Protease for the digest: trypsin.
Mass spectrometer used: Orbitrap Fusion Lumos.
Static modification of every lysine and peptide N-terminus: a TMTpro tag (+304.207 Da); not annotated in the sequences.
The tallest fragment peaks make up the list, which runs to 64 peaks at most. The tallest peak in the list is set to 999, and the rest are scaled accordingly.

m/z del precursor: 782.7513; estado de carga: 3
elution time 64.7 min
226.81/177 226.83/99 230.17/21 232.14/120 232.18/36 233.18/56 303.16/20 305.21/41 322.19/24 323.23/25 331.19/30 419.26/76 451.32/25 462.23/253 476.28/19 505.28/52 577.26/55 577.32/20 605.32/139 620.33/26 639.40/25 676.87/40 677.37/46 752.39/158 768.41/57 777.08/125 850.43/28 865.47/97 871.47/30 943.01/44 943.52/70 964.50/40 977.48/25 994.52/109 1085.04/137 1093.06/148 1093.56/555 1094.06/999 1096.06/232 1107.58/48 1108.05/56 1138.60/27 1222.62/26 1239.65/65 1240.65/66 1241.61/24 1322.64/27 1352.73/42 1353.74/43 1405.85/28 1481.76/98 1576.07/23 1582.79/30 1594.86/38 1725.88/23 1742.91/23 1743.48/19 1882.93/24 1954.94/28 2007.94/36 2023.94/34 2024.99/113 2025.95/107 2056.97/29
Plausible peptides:
1. NGEFIEITEKDTEGR, probability 99%
Modified residues: only the fixed ones | Calculated monoisotopic mass: 2345.2360 Da | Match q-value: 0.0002
Assignments:
226.81/177 [?] 226.83/99 [?] 230.17/21 [?] 232.14/120 [y2] 232.18/36 [?] 233.18/56 [?] 303.16/20 [?] 305.21/41 [tag ion] 322.19/24 [?] 323.23/25 [?] 331.19/30 [?] 419.26/76 [b1] 451.32/25 [?] 462.23/253 [y4] 476.28/19 [b2] 505.28/52 [y6(2+)] 577.26/55 [y5] 577.32/20 [a3] 605.32/139 [b3] 620.33/26 [y8(2+)] 639.40/25 [?] 676.87/40 [y9(2+)] 677.37/46 [y9(2+)+i] 752.39/158 [b4] 768.41/57 [?] 777.08/125 [precursor-NH3(3+)] 850.43/28 [?] 865.47/97 [b5] 871.47/30 [y12(2+)] 943.01/44 [b11(2+)] 943.52/70 [b11(2+)+i] 964.50/40 [y14(2+)] 977.48/25 [?] 994.52/109 [b6] 1085.04/137 [?] 1093.06/148 [?] 1093.56/555 [?] 1094.06/999 [?] 1096.06/232 [?] 1107.58/48 [?] 1108.05/56 [?] 1138.60/27 [y7] 1222.62/26 [y8-NH3] 1239.65/65 [y8] 1240.65/66 [y8+i] 1241.61/24 [?] 1322.64/27 [?] 1352.73/42 [y9] 1353.74/43 [y9+i] 1405.85/28 [?] 1481.76/98 [?] 1576.07/23 [?] 1582.79/30 [?] 1594.86/38 [y11] 1725.88/23 [?] 1742.91/23 [?] 1743.48/19 [?] 1882.93/24 [?] 1954.94/28 [?] 2007.94/36 [?] 2023.94/34 [?] 2024.99/113 [?] 2025.95/107 [?] 2056.97/29 [?]